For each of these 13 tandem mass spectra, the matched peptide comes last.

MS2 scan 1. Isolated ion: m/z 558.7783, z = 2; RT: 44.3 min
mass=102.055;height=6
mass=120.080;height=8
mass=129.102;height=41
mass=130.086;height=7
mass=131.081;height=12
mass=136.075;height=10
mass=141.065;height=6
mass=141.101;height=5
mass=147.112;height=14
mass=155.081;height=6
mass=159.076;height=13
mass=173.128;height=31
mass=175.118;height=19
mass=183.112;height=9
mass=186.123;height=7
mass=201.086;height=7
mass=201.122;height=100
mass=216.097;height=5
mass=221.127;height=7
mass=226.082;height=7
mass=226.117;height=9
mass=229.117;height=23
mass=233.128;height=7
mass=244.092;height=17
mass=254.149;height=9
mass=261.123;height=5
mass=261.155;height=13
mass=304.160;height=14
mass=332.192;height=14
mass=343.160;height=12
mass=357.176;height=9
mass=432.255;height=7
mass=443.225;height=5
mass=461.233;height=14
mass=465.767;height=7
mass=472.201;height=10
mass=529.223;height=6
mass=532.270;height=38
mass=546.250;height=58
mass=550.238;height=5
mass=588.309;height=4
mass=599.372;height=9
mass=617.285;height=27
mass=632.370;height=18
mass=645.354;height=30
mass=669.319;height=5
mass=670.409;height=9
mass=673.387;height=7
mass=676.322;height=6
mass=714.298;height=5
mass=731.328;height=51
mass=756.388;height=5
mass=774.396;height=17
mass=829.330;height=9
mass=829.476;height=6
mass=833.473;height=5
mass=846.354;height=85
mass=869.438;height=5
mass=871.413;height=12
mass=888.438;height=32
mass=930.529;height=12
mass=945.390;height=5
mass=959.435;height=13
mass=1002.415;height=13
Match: DLNELAEANK (almost certain)
Ion assignments:
| m/z | ion |
|---|---|
| 147.11 | y1 |
| 261.16 | y2 |
| 332.19 | y3 |
| 461.23 | y4 |
| 532.27 | y5 |
| 645.35 | y6 |
| 774.40 | y7 |
| 888.44 | y8 |
| 229.12 | b2 |
| 343.16 | b3 |
| 472.20 | b4 |
| 129.10 | y1-H2O |
| 130.09 | y1-NH3 |
| 443.23 | y4-H2O |
| 756.39 | y7-H2O |
| 871.41 | y8-NH3 |
| 201.12 | a2 |
| 357.18 | int. LNE |
| 102.06 | immonium E |

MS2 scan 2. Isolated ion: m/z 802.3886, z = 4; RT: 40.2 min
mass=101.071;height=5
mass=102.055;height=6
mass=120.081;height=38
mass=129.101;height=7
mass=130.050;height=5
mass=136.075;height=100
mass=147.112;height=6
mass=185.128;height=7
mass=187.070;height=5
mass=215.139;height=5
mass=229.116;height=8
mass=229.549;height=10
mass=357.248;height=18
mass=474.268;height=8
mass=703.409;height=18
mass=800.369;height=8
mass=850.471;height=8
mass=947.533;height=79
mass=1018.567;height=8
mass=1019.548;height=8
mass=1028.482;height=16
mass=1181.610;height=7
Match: ALQGESDVVEYAYVEGEGEYAPFFAQPIK (highly likely)
Ion assignments:
| m/z | ion |
|---|---|
| 147.11 | y1 |
| 357.25 | y3 |
| 703.41 | y6 |
| 850.47 | y7 |
| 947.53 | y8 |
| 474.27 | y8++ |
| 1018.57 | y9 |
| 185.13 | b2 |
| 800.37 | b8 |
| 1028.48 | b10 |
| 129.10 | y1-H2O |
| 187.07 | int. GE |
| 229.12 | int. VE |
| 101.07 | immonium Q |
| 102.06 | immonium E |
| 120.08 | immonium F |
| 136.08 | immonium Y |

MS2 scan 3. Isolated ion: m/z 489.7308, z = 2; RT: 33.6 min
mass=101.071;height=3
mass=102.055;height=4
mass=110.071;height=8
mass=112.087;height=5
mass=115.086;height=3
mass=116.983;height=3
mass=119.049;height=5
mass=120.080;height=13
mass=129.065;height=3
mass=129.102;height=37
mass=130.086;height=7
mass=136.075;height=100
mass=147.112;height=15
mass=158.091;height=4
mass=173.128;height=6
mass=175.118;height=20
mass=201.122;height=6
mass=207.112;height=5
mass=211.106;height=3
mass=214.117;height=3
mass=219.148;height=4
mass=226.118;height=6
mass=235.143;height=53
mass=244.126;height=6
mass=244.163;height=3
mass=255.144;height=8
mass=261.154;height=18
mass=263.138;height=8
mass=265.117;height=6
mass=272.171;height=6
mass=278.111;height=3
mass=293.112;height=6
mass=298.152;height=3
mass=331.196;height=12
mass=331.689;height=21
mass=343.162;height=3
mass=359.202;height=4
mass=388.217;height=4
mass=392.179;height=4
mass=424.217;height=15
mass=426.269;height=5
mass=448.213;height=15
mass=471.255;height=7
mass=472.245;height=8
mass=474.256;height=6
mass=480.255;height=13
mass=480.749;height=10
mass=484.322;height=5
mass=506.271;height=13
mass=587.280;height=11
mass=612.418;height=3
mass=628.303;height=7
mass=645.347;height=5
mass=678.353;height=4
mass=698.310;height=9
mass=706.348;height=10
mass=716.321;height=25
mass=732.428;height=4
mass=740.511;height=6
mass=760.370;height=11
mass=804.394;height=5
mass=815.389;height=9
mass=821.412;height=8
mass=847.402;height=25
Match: YVEYYNK (almost certain)
Ion assignments:
| m/z | ion |
|---|---|
| 147.11 | y1 |
| 261.15 | y2 |
| 424.22 | y3 |
| 587.28 | y4 |
| 716.32 | y5 |
| 815.39 | y6 |
| 263.14 | b2 |
| 392.18 | b3 |
| 129.10 | y1-H2O |
| 130.09 | y1-NH3 |
| 244.13 | y2-NH3 |
| 698.31 | y5-H2O |
| 235.14 | a2 |
| 265.12 | int. EY-CO |
| 278.11 | int. YN |
| 293.11 | int. EY |
| 102.06 | immonium E |
| 136.08 | immonium Y |

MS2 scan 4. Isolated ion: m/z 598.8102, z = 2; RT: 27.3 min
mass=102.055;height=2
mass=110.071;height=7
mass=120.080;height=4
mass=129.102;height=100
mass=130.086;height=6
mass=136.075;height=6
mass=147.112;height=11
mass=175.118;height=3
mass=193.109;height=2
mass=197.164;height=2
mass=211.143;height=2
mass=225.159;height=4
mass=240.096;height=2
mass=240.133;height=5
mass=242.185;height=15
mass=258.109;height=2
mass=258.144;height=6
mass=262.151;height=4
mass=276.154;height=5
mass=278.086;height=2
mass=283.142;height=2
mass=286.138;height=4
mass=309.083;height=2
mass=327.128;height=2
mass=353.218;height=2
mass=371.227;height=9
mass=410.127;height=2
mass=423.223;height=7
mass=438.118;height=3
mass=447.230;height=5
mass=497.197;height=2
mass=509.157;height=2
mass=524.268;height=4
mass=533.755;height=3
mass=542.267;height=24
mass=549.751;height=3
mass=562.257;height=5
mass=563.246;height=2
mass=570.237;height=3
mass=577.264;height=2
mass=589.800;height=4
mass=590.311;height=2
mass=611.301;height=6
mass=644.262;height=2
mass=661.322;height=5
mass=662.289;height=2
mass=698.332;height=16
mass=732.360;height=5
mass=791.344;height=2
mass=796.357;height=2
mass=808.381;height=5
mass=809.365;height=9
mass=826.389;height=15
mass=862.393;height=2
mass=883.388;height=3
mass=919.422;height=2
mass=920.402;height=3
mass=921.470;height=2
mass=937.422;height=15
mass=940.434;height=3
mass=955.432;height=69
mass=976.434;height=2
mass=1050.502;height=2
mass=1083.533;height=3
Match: LKEQSSTFEK (almost certain)
Ion assignments:
| m/z | ion |
|---|---|
| 147.11 | y1 |
| 276.15 | y2 |
| 423.22 | y3 |
| 524.27 | y4 |
| 611.30 | y5 |
| 698.33 | y6 |
| 826.39 | y7 |
| 955.43 | y8 |
| 1083.53 | y9 |
| 542.27 | y9++ |
| 242.19 | b2 |
| 371.23 | b3 |
| 921.47 | b8 |
| 1050.50 | b9 |
| 129.10 | y1-H2O |
| 130.09 | y1-NH3 |
| 258.14 | y2-H2O |
| 808.38 | y7-H2O |
| 809.37 | y7-NH3 |
| 937.42 | y8-H2O |
| 533.76 | y9-NH3++ |
| 225.16 | b2-NH3 |
| 353.22 | b3-H2O |
| 589.80 | precursor-H2O++ |
| 240.10 | int. EQ-H2O |
| 258.11 | int. EQ |
| 102.06 | immonium E |
| 120.08 | immonium F |

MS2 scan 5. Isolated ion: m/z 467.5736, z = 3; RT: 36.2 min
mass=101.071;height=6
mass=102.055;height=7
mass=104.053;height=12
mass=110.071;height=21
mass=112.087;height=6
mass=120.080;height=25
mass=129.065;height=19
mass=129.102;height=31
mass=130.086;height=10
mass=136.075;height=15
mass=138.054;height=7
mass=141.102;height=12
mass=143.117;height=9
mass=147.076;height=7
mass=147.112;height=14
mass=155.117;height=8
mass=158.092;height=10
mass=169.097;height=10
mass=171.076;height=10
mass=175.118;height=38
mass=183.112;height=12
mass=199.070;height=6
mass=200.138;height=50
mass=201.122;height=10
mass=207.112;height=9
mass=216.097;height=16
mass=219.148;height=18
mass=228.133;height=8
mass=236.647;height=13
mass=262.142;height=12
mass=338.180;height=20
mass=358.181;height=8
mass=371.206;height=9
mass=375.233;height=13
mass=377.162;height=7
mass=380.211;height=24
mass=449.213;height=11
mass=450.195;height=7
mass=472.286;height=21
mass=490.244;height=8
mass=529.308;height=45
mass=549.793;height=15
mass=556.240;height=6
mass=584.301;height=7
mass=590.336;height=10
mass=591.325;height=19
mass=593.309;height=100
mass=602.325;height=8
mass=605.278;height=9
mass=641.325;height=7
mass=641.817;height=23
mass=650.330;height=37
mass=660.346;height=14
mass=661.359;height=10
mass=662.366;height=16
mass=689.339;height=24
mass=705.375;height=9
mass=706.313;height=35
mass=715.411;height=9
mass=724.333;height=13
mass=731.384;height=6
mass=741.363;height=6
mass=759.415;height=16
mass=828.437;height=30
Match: TNSNRPAMGPLSR (almost certain)
Ion assignments:
| m/z | ion |
|---|---|
| 175.12 | y1 |
| 375.23 | y3 |
| 472.29 | y4 |
| 236.65 | y4++ |
| 529.31 | y5 |
| 660.35 | y6 |
| 731.38 | y7 |
| 828.44 | y8 |
| 549.79 | y10++ |
| 593.31 | y11++ |
| 650.33 | y12++ |
| 216.10 | b2 |
| 741.36 | b7 |
| 158.09 | y1-NH3 |
| 228.13 | y4-NH3++ |
| 584.30 | y11-H2O++ |
| 641.33 | y12-H2O++ |
| 641.82 | y12-NH3++ |
| 199.07 | b2-NH3 |
| 556.24 | b5-NH3 |
| 724.33 | b7-NH3 |
| 141.10 | int. PA-CO |
| 169.10 | int. PA |
| 183.11 | int. LS-H2O |
| 201.12 | int. LS |
| 358.18 | int. SNR |
| 104.05 | immonium M |
| 112.09 | immonium R-NH3 |

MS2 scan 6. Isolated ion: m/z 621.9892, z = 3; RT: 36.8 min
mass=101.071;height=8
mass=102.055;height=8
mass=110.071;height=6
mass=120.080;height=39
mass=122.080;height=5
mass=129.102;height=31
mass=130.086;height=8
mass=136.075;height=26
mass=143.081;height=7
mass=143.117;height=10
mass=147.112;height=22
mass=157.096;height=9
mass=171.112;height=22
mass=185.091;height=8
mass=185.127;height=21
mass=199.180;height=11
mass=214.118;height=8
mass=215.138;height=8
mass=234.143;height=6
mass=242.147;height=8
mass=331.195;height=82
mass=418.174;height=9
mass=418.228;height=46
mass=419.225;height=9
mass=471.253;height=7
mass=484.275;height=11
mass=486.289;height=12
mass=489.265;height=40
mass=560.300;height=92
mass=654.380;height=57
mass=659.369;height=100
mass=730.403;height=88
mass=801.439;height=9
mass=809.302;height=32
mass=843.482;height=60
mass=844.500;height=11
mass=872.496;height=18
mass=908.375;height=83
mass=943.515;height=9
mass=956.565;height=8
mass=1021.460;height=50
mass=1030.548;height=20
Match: AAQM[Oxidation]FDEVIIAVAASPSK (almost certain)
Ion assignments:
| m/z | ion |
|---|---|
| 147.11 | y1 |
| 234.14 | y2 |
| 331.20 | y3 |
| 418.23 | y4 |
| 489.27 | y5 |
| 560.30 | y6 |
| 659.37 | y7 |
| 730.40 | y8 |
| 843.48 | y9 |
| 956.57 | y10 |
| 143.08 | b2 |
| 418.17 | b4 |
| 809.30 | b7 |
| 908.38 | b8 |
| 1021.46 | b9 |
| 129.10 | y1-H2O |
| 130.09 | y1-NH3 |
| 157.10 | y3-H2O++ |
| 471.25 | y5-H2O |
| 143.12 | int. AV-CO |
| 171.11 | int. AV |
| 185.09 | int. SP |
| 185.13 | int. IA |
| 242.15 | int. AVA |
| 101.07 | immonium Q |
| 102.06 | immonium E |
| 120.08 | immonium F |

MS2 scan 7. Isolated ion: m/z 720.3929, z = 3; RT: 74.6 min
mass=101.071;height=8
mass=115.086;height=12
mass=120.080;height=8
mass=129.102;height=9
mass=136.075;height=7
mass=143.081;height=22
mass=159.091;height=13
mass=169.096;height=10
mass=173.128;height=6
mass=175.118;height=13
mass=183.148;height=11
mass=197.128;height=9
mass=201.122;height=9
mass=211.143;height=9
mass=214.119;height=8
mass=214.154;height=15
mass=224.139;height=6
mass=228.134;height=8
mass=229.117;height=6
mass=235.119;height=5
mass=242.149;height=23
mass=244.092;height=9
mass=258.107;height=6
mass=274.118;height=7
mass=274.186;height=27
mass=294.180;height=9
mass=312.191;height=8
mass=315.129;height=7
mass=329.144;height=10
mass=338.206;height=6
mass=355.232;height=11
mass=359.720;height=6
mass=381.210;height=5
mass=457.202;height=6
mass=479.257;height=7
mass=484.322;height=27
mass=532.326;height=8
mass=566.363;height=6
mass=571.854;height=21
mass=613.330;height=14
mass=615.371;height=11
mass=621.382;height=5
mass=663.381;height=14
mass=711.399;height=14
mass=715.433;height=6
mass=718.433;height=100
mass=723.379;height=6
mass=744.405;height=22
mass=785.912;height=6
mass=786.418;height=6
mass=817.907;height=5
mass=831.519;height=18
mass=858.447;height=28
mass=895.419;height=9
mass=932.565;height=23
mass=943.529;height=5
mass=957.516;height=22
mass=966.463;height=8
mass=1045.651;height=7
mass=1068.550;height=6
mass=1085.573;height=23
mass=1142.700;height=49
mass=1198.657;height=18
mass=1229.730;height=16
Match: AAADQSWSLSPLTLPHPLVR (almost certain)
Ion assignments:
| m/z | ion |
|---|---|
| 175.12 | y1 |
| 274.19 | y2 |
| 484.32 | y4 |
| 621.38 | y5 |
| 718.43 | y6 |
| 359.72 | y6++ |
| 831.52 | y7 |
| 932.57 | y8 |
| 1045.65 | y9 |
| 1142.70 | y10 |
| 571.85 | y10++ |
| 1229.73 | y11 |
| 615.37 | y11++ |
| 715.43 | y13++ |
| 143.08 | b2 |
| 214.12 | b3 |
| 329.14 | b4 |
| 457.20 | b5 |
| 115.09 | a2 |
| 173.13 | int. SL-CO |
| 183.15 | int. PL-CO |
| 201.12 | int. SL |
| 211.14 | int. PL |
| 235.12 | int. PH |
| 244.09 | int. DQ |
| 258.11 | int. AAD |
| 274.12 | int. SW |
| 294.18 | int. PLT-H2O |
| 312.19 | int. PLT |
| 315.13 | int. ADQ |
| 101.07 | immonium Q |
| 159.09 | immonium W |

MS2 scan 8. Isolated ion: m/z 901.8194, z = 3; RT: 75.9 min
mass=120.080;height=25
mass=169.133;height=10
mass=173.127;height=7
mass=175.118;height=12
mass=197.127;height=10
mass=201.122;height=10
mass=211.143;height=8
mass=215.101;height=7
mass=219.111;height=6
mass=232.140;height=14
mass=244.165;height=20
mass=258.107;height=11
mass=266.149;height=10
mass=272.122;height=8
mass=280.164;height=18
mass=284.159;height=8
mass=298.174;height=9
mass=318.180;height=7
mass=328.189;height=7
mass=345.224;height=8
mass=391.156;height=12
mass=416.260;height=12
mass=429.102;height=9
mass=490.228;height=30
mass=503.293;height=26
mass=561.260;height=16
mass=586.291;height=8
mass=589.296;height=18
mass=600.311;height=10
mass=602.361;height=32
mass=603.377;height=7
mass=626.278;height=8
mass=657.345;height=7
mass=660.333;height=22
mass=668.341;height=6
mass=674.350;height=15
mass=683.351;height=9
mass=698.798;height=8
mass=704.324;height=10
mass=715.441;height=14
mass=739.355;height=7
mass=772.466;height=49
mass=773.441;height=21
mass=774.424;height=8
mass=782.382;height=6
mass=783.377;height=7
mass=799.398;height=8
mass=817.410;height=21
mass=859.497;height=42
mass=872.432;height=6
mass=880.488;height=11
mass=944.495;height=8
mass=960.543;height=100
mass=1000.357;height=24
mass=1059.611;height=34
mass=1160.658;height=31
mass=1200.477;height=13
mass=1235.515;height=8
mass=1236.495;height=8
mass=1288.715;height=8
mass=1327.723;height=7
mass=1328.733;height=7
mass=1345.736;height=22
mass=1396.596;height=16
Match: VGDFAVAIGNPFGLGQTVTSGIVSALGR (almost certain)
Ion assignments:
| m/z | ion |
|---|---|
| 175.12 | y1 |
| 232.14 | y2 |
| 345.22 | y3 |
| 416.26 | y4 |
| 503.29 | y5 |
| 602.36 | y6 |
| 715.44 | y7 |
| 772.47 | y8 |
| 859.50 | y9 |
| 960.54 | y10 |
| 1059.61 | y11 |
| 1160.66 | y12 |
| 1288.72 | y13 |
| 1345.74 | y14 |
| 880.49 | y18++ |
| 272.12 | b3 |
| 490.23 | b5 |
| 589.30 | b6 |
| 660.33 | b7 |
| 1327.72 | y14-H2O |
| 173.13 | int. TV-CO |
| 201.12 | int. TV |
| 219.11 | int. FA |
| 318.18 | int. FAV |
| 600.31 | int. PFGLGQ |
| 120.08 | immonium F |
| 1328.73 | y14-H2O isotope |

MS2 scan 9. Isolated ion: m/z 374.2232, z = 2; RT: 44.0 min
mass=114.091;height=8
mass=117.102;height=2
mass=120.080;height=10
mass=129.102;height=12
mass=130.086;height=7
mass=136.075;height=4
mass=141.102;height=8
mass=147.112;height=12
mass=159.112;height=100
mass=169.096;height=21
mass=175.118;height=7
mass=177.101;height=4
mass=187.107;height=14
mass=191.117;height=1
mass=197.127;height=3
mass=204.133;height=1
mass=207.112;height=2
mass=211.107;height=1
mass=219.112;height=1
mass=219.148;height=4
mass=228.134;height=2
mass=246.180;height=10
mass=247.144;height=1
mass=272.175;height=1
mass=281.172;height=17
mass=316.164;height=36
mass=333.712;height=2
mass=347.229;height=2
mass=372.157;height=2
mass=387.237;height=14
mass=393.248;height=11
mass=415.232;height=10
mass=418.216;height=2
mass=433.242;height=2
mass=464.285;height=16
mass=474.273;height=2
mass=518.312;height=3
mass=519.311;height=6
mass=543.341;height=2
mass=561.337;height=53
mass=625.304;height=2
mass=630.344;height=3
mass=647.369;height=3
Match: SVPAFVK (almost certain)
Ion assignments:
| m/z | ion |
|---|---|
| 147.11 | y1 |
| 246.18 | y2 |
| 393.25 | y3 |
| 464.29 | y4 |
| 561.34 | y5 |
| 281.17 | y5++ |
| 187.11 | b2 |
| 129.10 | y1-H2O |
| 130.09 | y1-NH3 |
| 169.10 | b2-H2O |
| 159.11 | a2 |
| 191.12 | int. AF-CO |
| 197.13 | int. VP |
| 219.11 | int. AF |
| 219.15 | int. FV-CO |
| 247.14 | int. FV |
| 316.16 | int. PAF |
| 415.23 | int. VPAF |
| 120.08 | immonium F |

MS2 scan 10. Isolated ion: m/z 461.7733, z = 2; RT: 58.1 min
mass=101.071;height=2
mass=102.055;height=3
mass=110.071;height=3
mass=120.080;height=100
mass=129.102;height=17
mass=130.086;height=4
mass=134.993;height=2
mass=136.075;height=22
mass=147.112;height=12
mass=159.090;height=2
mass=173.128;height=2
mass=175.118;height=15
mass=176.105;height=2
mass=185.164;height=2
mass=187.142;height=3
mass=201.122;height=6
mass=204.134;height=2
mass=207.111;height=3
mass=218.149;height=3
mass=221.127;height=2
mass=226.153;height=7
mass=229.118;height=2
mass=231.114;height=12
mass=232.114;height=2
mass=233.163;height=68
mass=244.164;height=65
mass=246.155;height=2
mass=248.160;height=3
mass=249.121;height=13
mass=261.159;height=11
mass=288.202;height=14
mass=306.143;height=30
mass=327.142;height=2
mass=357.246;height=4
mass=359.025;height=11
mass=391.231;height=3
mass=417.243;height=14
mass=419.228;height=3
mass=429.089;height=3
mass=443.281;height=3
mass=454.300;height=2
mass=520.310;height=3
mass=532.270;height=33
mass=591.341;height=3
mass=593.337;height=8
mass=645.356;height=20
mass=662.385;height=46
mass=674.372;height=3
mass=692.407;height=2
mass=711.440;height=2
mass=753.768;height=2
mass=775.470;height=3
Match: FIAAYLPK (almost certain)
Ion assignments:
| m/z | ion |
|---|---|
| 147.11 | y1 |
| 244.16 | y2 |
| 357.25 | y3 |
| 520.31 | y4 |
| 662.39 | y6 |
| 775.47 | y7 |
| 261.16 | b2 |
| 129.10 | y1-H2O |
| 130.09 | y1-NH3 |
| 226.15 | y2-H2O |
| 645.36 | y6-NH3 |
| 233.16 | a2 |
| 306.14 | int. AAY |
| 419.23 | int. IAAY |
| 120.08 | immonium F |
| 136.08 | immonium Y |

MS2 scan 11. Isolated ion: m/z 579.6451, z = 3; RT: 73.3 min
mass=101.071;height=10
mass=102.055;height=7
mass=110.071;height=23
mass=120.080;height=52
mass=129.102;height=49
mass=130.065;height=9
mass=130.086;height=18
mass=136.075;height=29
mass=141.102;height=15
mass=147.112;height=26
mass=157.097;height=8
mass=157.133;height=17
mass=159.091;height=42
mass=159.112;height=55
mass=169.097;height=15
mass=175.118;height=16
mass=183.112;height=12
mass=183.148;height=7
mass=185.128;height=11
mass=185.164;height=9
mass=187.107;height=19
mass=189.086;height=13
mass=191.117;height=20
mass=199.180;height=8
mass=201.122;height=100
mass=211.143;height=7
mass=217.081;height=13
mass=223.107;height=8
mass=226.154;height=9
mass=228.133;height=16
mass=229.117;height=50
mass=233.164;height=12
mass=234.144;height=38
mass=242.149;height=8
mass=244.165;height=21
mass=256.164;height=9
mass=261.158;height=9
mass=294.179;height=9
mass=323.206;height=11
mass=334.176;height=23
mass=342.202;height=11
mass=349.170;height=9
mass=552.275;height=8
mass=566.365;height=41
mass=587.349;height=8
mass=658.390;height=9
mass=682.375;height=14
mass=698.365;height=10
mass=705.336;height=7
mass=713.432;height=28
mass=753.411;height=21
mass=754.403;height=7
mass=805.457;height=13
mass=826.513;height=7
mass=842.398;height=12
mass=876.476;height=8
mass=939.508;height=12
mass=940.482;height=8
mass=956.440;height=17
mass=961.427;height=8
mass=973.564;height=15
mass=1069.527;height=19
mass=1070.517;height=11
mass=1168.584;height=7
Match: DLLAGVVLNHNELDSK (almost certain)
Ion assignments:
| m/z | ion |
|---|---|
| 147.11 | y1 |
| 234.14 | y2 |
| 349.17 | y3 |
| 705.34 | y6 |
| 842.40 | y7 |
| 956.44 | y8 |
| 1069.53 | y9 |
| 1168.58 | y10 |
| 698.37 | y13++ |
| 229.12 | b2 |
| 342.20 | b3 |
| 129.10 | y1-H2O |
| 130.09 | y1-NH3 |
| 201.12 | a2 |
| 228.13 | int. AGV |
| 242.15 | int. LAG |
| 256.16 | int. GVV |
| 102.06 | immonium E |
| 110.07 | immonium H |

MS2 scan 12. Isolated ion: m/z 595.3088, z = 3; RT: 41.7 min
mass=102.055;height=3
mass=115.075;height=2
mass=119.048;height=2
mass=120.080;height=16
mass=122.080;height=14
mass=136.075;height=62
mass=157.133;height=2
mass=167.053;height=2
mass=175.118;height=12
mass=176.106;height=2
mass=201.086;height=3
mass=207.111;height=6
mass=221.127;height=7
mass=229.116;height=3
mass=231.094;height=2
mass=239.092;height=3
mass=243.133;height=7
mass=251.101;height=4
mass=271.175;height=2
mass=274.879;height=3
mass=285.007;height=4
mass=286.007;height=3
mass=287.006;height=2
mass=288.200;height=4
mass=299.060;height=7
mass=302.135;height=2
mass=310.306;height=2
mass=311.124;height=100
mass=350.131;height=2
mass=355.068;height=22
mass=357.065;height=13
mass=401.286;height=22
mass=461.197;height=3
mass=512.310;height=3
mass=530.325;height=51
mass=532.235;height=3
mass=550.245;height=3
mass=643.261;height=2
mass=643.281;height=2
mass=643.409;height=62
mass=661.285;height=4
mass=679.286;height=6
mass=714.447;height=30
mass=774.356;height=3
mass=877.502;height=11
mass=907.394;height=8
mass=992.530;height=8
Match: FTTEAEIDYAIELIR (almost certain)
Ion assignments:
| m/z | ion |
|---|---|
| 175.12 | y1 |
| 288.20 | y2 |
| 401.29 | y3 |
| 530.33 | y4 |
| 643.41 | y5 |
| 714.45 | y6 |
| 877.50 | y7 |
| 992.53 | y8 |
| 550.25 | b5 |
| 679.29 | b6 |
| 907.39 | b8 |
| 271.18 | y2-NH3 |
| 512.31 | y4-H2O |
| 461.20 | b4-H2O |
| 532.24 | b5-H2O |
| 774.36 | b7-H2O |
| 221.13 | a2 |
| 201.09 | int. EA |
| 229.12 | int. ID |
| 231.09 | int. TE |
| 243.13 | int. EI |
| 350.13 | int. DYA |
| 102.06 | immonium E |
| 120.08 | immonium F |
| 136.08 | immonium Y |

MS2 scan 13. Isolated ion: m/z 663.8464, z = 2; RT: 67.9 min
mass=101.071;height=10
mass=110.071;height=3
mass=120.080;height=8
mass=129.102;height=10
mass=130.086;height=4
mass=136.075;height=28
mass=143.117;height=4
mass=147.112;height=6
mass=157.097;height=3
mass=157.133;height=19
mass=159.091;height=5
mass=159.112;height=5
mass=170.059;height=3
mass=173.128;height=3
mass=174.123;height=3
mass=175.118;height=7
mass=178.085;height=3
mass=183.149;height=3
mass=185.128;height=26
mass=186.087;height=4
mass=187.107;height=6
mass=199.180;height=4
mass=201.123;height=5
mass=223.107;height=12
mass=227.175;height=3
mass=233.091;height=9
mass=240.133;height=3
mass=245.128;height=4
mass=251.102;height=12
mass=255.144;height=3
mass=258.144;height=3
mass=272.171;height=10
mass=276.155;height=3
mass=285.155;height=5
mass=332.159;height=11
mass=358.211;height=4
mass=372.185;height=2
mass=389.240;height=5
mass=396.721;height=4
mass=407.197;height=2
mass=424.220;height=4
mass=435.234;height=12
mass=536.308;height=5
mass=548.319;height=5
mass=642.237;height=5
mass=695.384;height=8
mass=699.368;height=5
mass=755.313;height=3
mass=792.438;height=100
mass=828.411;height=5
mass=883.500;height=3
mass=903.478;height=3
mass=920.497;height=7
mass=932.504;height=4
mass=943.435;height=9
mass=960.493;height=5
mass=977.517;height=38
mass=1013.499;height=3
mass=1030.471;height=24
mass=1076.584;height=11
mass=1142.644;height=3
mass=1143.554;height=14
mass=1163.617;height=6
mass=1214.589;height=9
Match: YSVGQPFIYPR (almost certain)
Ion assignments:
| m/z | ion |
|---|---|
| 175.12 | y1 |
| 272.17 | y2 |
| 435.23 | y3 |
| 548.32 | y4 |
| 695.38 | y5 |
| 792.44 | y6 |
| 396.72 | y6++ |
| 920.50 | y7 |
| 977.52 | y8 |
| 1076.58 | y9 |
| 1163.62 | y10 |
| 251.10 | b2 |
| 255.14 | y2-NH3 |
| 903.48 | y7-NH3 |
| 960.49 | y8-NH3 |
| 233.09 | b2-H2O |
| 332.16 | b3-H2O |
| 223.11 | a2 |
| 129.10 | int. VG-CO |
| 157.10 | int. VG |
| 159.11 | int. SV-CO |
| 186.09 | int. GQ |
| 187.11 | int. SV |
| 245.13 | int. PF |
| 285.16 | int. VGQ |
| 358.21 | int. PFI |
| 372.19 | int. SVGQ |
| 424.22 | int. FIY |
| 101.07 | immonium Q |
| 120.08 | immonium F |
| 136.08 | immonium Y |

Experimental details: The biological source of the sample is Vibrio cholerae O1 biovar El Tor str. N16961. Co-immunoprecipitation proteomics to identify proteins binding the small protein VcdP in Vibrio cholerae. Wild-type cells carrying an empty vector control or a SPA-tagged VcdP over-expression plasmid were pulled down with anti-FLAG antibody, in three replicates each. Recorded for this sample: material: cell lysate immunoprecipitate; genotype: wild type with SPA-tagged vcdP over-expression plasmid; treatment: anti-FLAG pull-down; medium: LB; time: mid-log phase. The peptides result from digestion with trypsin. Spectra were recorded on Q Exactive Plus using HCD fragmentation.